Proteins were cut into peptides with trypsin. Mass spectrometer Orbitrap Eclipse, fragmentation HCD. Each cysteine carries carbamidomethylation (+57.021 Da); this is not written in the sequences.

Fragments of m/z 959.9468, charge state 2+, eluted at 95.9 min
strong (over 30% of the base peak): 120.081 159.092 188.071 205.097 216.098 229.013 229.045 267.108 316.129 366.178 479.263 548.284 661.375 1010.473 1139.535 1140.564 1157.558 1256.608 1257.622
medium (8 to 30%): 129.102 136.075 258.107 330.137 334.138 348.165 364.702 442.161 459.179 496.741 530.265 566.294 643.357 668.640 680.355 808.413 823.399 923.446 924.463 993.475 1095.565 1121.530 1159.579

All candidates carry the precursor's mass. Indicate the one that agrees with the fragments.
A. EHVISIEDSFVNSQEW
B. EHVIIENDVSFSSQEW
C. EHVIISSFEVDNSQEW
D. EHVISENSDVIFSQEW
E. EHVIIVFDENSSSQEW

Answer: A
How many b and y ions does each candidate match? 11 for A, 5 for B, 6 for C, 6 for D and 5 for E.

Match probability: 0.99
Fragment annotation: 316.129 is y2-H2O, 366.178 is b3, 267.108 is b2, 120.081 is immonium F, 1257.622 is b11 13C, 1157.558 is b10, 205.097 is y1, 1139.535 is b10-H2O, 1256.608 is b11, 479.263 is b4, 216.098 is int(SQ), 1010.473 is b9, 159.092 is immonium W, 661.375 is b6-H2O, 548.284 is b5-H2O, 258.107 is int(QE), 566.294 is b5, 348.165 is b3-H2O, 923.446 is b8, 334.138 is y2, 496.741 is b9-H2O++, 808.413 is b7